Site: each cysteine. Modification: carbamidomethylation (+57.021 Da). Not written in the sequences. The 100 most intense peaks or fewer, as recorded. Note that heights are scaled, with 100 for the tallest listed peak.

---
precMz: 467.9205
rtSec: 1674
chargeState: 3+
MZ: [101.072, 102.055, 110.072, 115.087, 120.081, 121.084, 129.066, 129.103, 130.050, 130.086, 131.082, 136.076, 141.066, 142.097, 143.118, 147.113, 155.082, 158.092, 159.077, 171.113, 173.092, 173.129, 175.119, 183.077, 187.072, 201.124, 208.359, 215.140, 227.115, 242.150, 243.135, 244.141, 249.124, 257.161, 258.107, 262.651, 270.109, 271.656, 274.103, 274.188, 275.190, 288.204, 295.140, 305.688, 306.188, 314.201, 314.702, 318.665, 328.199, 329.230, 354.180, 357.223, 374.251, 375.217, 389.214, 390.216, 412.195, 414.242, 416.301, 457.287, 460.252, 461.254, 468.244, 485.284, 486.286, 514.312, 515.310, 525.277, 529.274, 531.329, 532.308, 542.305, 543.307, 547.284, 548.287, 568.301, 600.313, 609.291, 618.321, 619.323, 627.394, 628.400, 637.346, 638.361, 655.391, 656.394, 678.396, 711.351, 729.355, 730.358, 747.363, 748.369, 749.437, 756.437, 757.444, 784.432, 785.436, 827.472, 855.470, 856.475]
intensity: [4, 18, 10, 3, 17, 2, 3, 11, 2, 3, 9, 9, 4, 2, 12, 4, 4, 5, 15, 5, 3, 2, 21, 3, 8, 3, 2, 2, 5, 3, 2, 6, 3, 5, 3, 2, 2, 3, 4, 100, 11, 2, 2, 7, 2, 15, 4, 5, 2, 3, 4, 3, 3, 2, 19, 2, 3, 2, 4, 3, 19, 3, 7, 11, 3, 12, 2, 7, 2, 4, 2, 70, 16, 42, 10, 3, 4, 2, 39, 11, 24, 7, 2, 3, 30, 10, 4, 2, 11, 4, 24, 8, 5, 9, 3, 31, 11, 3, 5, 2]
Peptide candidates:
- SRIQGLEASADVR (prob. 99%)
PTMs: none; Molecular formula: C57H100N20O21; Monoisotopic mass: 1400.7372 Da; Precursor mass error: +1.8 ppm; Matched intensity: 80%; Bond coverage: 11 of 12; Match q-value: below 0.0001
Interpreted peaks: 101.07 = imm Q | 102.06 = imm E | 131.08 = int. AS-CO | 141.07 = int. AS-H2O | 143.12 = int. GL-CO | 158.09 = y1-NH3 | 159.08 = int. AS | 171.11 = int. GL | 175.12 = y1 | 187.07 = int. AD | 215.14 = int. LE-CO | 227.12 = b2-NH3 | 242.15 = int. IQ | 243.14 = int. LE | 244.14 = b2 | 257.16 = y2-NH3 | 262.65 = b5-H2O++ | 271.66 = b5++ | 274.10 = int. SAD | 274.19 = y2 | 275.19 = y2 isotope | 328.20 = b6++ | 329.23 = a3 | 357.22 = b3 | 389.21 = y3 | 390.22 = y3 isotope | 457.29 = a4 | 460.25 = y4 | 461.25 = y4 isotope | 485.28 = b4 | 486.29 = b4 isotope | 514.31 = a5 | 515.31 = a5 isotope | 525.28 = b5-NH3 | 529.27 = y5-H2O | 542.31 = b5 | 543.31 = b5 isotope | 547.28 = y5 | 548.29 = y5 isotope | 600.31 = y6-H2O | 618.32 = y6 | 619.32 = y6 isotope | 627.39 = a6 | 628.40 = a6 isotope | 638.36 = b6-NH3 | 655.39 = b6 | 656.39 = b6 isotope | 729.36 = y7-H2O | 730.36 = y7-H2O isotope | 747.36 = y7 | 748.37 = y7 isotope | 756.44 = a7 | 757.44 = a7 isotope | 784.43 = b7 | 785.44 = b7 isotope | 827.47 = a8 | 855.47 = b8 | 856.48 = b8 isotope

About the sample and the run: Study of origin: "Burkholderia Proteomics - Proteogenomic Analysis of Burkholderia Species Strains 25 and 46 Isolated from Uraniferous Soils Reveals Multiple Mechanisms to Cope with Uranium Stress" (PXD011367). Sample species: Burkholderia sp. H5.7(2011). The sample: strain: SRS-46; genome: SAMN08567954; material: cells; treatment: untreated (no uranium); dose: 0 µM uranium; time: 1 day; medium: 4 M medium with 0.04% yeast extract. Proteolysis was carried out with trypsin. Instrument used: Q Exactive.